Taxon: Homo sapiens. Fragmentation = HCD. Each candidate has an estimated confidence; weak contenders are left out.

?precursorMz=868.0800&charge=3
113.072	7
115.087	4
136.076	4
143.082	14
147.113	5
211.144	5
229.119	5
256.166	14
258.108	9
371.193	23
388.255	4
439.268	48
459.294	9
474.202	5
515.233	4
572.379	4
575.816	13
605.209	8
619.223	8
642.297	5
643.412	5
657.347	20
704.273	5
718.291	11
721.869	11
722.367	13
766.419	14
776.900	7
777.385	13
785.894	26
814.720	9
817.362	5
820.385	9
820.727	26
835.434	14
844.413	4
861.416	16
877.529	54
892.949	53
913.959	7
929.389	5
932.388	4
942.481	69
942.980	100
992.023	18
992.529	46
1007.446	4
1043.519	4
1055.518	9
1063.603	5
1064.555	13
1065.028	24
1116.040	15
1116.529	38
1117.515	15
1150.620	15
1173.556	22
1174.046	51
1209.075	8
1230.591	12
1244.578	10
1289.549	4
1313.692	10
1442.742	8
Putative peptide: ALDC(cam)C(cam)VVDVQEYSADPHAIAGALK (99%)
Modifications: carbamidomethylation on C4 and carbamidomethylation on C5 | Elemental formula: C111H176N30O38S2 | Matched intensity: 55% | Bond coverage: 15 of 23 | Species: Homo sapiens | Neutral mass: 2601.218 Da | Order taken from the database: A1-C5, A14-D15, P16-H17, G21-L23
Matched peaks:
ion	m/z
y_18++ 13C	942.980
y_18++	942.481
y_9+	877.529
y_17++	892.949
y_9++	439.268
y_15++	785.894
y_13++	657.347
y_19++	992.023
y_12+	1150.620
y_16++	835.434
internal AIA	256.166
y_14++ 13C	722.367
y_15-NH3++	777.385
y_12++	575.816
y_14++	721.869
y_13+	1313.692
internal QE	258.108
y_5+	459.294
y_14+	1442.742
y_15-H2O++	776.900
y_7+	643.412
internal LD	229.119
y_11+	1063.603
internal C(cam)VVD	474.202
y_1+	147.113
imm Y	136.076
y_4+	388.255
y_6+	572.379
b_11+	1289.549